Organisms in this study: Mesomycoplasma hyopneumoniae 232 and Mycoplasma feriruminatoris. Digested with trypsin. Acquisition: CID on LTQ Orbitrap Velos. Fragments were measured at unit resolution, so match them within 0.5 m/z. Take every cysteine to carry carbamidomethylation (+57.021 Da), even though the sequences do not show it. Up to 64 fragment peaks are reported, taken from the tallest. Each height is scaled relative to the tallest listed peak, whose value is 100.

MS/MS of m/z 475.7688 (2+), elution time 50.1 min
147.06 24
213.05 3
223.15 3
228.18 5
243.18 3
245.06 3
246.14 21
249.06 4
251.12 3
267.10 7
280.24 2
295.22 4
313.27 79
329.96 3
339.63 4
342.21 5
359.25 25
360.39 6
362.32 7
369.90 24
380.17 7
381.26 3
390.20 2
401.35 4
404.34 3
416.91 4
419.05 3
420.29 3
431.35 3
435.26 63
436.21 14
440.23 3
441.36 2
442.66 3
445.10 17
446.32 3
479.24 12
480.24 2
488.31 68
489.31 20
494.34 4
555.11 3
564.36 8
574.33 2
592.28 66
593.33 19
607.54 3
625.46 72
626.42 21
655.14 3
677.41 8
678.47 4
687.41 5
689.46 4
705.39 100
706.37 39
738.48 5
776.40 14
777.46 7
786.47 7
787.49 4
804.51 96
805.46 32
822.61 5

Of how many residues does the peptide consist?
A total of 8 residues.

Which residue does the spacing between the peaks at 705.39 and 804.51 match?
The observed gap, 99.12, agrees with the residue mass of valine (V), 99.07.

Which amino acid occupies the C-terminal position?
It is lysine (K).

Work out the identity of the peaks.
y1 147.06
y2 246.14
y3 359.25
y4 488.31
y5 625.46
y5^2 313.27
y6 738.48
y6^2 369.90
b2 213.05
b5 592.28
b6 705.39
b7 804.51
y2-H2O 228.18
y3-NH3 342.21
b4-H2O 445.10
b5-H2O 574.33
b6-H2O 687.41
b7-H2O 786.47
a6 677.41
a7 776.40
y3 M+1 360.39
y4 M+1 489.31
b5 M+1 593.33
y5 M+1 626.42
b6 M+1 706.37
b7 M+1 805.46

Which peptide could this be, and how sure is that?
[Gln->pyro-Glu]-QTIHELVK
Confidence: 99%
Could also be: n/a

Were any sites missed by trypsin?
No site was missed.

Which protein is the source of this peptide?
Uncharacterized protein (mhp493, Q600G2, Mesomycoplasma hyopneumoniae), residues 687 to 694.

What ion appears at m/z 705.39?
For m/z 705.39, the assignment is b6: the first 6 residues (QTIHEL), charge 1+.